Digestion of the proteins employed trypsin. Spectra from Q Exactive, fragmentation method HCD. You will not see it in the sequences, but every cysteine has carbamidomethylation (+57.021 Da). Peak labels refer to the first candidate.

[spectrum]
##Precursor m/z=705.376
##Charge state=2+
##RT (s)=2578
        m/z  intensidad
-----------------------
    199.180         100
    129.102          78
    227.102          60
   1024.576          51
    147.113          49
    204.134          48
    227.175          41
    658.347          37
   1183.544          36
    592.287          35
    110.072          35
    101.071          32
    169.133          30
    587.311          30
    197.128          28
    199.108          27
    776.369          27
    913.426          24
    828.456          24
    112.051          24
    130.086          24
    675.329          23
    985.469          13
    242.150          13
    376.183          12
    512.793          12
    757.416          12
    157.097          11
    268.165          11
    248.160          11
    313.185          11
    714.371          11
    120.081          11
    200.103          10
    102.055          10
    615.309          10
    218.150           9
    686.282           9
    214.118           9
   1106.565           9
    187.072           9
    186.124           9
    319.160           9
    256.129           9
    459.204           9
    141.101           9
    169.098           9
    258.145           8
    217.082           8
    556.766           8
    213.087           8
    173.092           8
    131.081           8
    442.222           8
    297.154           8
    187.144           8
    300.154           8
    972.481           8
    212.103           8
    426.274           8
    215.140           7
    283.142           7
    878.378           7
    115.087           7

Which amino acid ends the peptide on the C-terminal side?
Lysine, symbol K.

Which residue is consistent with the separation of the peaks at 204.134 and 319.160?
Observed 115.026, residue mass 115.027, matched to aspartate (D).

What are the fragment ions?
102.055 immonium E
110.072 immonium H
129.102 y1-H2O
130.086 y1-NH3
147.113 y1
186.124 y2-H2O
199.180 a2
200.103 AGA internal
204.134 y2
227.175 b2
242.150 IAG internal
300.154 GEI internal
313.185 IAGA internal
319.160 y3
376.183 y4
426.274 b5
556.766 y12++
592.287 y13++
675.329 y7
776.369 y8
913.426 y9

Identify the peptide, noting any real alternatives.
IIAGAAHTGEIGDGK 99%

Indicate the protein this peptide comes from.
Nitrogen regulatory protein P-II (D9Q98_002472, A0A9D4YZB1), residues 156 to 170.

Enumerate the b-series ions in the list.
b2 and b5.

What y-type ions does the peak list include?
y1, y2, y3, y4, y7, y8, y9, y12 and y13.

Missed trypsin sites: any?
Count: 0.